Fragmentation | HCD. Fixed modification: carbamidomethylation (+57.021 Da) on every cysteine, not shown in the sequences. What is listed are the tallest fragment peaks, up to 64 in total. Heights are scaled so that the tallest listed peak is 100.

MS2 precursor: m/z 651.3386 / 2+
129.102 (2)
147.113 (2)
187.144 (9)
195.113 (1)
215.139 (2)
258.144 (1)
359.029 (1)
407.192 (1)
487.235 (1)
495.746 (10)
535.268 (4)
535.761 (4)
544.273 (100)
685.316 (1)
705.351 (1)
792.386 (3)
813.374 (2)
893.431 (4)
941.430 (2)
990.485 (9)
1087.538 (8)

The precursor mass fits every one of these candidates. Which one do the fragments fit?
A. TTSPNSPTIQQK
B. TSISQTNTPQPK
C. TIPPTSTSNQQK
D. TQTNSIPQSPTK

C, TIPPTSTSNQQK. A count of matched b and y ions gives 2 for A, 1 for B, 9 for C and 1 for D.

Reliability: 99%
Ions assigned: 147.11 = y1, 705.35 = y6, 792.39 = y7, 893.43 = y8, 990.49 = y9, 495.75 = y9++, 1087.54 = y10, 544.27 = y10++, 215.14 = b2, 129.10 = y1-H2O, 258.14 = y2-NH3, 487.24 = y9-NH3++, 535.27 = y10-H2O++, 535.76 = y10-NH3++, 187.14 = a2, 195.11 = internal PP